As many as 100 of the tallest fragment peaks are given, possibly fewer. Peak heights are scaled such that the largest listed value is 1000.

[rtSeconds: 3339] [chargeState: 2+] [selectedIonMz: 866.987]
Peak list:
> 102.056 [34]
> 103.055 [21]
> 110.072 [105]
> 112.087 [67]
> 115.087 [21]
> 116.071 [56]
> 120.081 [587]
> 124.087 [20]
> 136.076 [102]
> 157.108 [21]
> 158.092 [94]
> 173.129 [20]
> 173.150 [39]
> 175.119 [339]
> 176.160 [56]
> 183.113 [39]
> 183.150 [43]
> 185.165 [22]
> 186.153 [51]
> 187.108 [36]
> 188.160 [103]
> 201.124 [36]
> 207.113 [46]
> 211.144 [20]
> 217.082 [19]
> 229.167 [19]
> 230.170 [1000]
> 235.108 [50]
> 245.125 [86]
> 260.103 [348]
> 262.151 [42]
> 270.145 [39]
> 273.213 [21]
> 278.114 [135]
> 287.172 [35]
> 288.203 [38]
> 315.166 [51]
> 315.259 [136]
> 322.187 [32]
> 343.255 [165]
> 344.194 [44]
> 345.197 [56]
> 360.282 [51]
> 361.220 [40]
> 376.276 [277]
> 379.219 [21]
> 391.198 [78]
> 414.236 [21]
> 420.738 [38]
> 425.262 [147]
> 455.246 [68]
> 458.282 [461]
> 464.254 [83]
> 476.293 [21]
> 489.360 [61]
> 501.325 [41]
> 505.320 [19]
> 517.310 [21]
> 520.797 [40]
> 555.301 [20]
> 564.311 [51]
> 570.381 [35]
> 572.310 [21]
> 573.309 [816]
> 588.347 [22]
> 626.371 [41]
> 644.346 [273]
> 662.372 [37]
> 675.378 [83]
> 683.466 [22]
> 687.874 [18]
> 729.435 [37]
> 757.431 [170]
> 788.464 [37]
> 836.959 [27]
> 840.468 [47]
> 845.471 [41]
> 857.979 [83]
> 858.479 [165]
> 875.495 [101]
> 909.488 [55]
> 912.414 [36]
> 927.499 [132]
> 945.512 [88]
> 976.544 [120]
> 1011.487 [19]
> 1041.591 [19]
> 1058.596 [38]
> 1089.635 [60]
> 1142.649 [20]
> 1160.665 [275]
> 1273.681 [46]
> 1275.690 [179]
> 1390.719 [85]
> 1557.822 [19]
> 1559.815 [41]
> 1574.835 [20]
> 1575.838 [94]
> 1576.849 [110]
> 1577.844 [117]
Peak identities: 175.119 y1, 262.151 y2, 361.220 y3, 517.310 y5, 588.347 y6, 675.378 y7, 788.464 y8, 875.495 y9, 976.544 y10, 1089.635 y11, 1160.665 y12, 1275.690 y13, 1390.719 y14, 343.255 b1, 458.282 b2, 573.309 b3, 644.346 b4, 757.431 b5, 858.479 b6, 945.512 b7, 1058.596 b8, 1273.681 b11, 157.108 y1-H2O, 158.092 y1-NH3, 245.125 y2-NH3, 344.194 y3-NH3, 1142.649 y12-H2O, 555.301 b3-H2O, 840.468 b6-H2O, 927.499 b7-H2O, 315.259 a1, 729.435 a5, 857.979 precursor-H2O²⁺, 173.129 int(SI-CO), 183.113 int(SI-H2O), 187.108 int(VS), 201.124 int(SI), 315.166 int(SAGV), 112.087 Imm-R-NH3, 230.170 whole tag
Possible sequences:
1. (tmt)-LDDALTSISAGVVSR [0.99]
Monoisotopic mass: 1731.9570 Da; Backbone bonds with an ion: 14 of 14; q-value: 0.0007; Organism: Mus musculus; Order not fixed by the main ion series: none

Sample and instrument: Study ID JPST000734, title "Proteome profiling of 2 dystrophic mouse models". Organism: Mus musculus. The sample: strain: C57BL/6 background; material: tibialis anterior muscle; health: mixed: healthy and Duchenne muscular dystrophy models; multiplexed genotypes: wild type, mdx, mdx52 (3 mice each); fraction: IEF fraction 21. Digestion was done with trypsin. Acquired on Q Exactive with HCD.